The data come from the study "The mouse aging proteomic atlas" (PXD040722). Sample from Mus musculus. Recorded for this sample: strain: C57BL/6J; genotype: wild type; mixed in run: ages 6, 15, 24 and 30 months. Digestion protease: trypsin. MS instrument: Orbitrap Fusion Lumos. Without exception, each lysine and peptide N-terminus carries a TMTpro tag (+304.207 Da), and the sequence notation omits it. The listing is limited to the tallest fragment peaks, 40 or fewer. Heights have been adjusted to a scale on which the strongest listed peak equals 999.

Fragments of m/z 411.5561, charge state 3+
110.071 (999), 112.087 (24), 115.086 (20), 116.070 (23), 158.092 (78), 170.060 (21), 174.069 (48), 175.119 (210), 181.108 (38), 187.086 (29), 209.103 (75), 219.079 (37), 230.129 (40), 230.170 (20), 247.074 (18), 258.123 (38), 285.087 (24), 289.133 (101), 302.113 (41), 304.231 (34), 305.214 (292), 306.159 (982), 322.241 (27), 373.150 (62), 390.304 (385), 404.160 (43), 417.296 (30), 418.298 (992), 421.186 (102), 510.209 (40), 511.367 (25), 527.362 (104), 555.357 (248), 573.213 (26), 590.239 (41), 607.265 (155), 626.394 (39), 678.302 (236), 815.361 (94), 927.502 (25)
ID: IHAWDMR [very high, 99%]
Chemical formula: C49[13C]7H86N14[15N]2O13S
Theoretical neutral mass: 1231.6457 Da
Mass error: +0.7 ppm
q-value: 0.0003
Protein match: Thimet oligopeptidase (Thop1, Q8C1A5)
Precursor neutral mass: 1231.646 Da
Marked peaks:
imm H 110.07
imm R-NH3 112.09
y1-NH3 158.09
y1 175.12
HA-CO internal 181.11
HA internal 209.10
DM-CO internal 219.08
AW-CO internal 230.13
DM internal 247.07
AW internal 258.12
y2-NH3 289.13
WD internal 302.11
tag ion 305.21
y2 306.16
AWD internal 373.15
a1 390.30
y3-NH3 404.16
b1 418.30
y3 421.19
HAWD internal 510.21
a2 527.36
b2 555.36
y4-NH3 590.24
y4 607.27
b3 626.39
y5 678.30
y6 815.36
b5 927.50